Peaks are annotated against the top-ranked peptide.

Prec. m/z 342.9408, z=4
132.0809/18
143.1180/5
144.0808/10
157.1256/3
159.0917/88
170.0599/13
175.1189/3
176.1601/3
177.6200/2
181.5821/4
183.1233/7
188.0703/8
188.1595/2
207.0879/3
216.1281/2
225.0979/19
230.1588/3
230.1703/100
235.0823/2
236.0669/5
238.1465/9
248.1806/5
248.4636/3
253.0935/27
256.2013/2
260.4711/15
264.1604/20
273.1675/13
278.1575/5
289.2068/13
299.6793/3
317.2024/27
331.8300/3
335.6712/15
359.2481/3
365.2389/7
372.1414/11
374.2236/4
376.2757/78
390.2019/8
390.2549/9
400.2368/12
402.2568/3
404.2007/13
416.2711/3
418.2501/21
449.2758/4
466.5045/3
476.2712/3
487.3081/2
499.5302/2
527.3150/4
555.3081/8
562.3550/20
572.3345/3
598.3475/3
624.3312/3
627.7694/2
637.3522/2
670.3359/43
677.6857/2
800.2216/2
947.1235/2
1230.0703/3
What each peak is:
159.0917 immonium W
225.0979 int(HD-CO)
230.1703 whole tag
253.0935 int(HD)
273.1675 y2-NH3(2+)
278.1575 b3(2+)
289.2068 a1
317.2024 b1
331.8300 b6(3+)
335.6712 b4(2+)
359.2481 y1-NH3
376.2757 y1
390.2549 a2
400.2368 b2-H2O
404.2007 b5(2+)
418.2501 b2
527.3150 a3
555.3081 b3
562.3550 y2
670.3359 b4
Matches:
- (tmt)-STHDHWK(tmt) (99%)
Elemental formula: C56[13C]8H95N15[15N]2O16
Theoretical neutral mass: 1367.7352 Da
Backbone bonds with an ion: 6 of 6
Protein match: Inorganic pyrophosphatase (PPA1, Q15181)
Species: Homo sapiens
Residues whose order the peaks leave open: none

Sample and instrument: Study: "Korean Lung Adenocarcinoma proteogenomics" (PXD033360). The sample analysed here came from Homo sapiens. Sample details: material: lung tissue; clinical group: never-smoker lung adenocarcinoma without EGFR or ALK alteration; extract: tryptic peptides, high-pH reversed-phase fraction, global proteome; fraction: 21. Proteins were proteolysed with trypsin. Instrument: Q Exactive (fragmentation by HCD).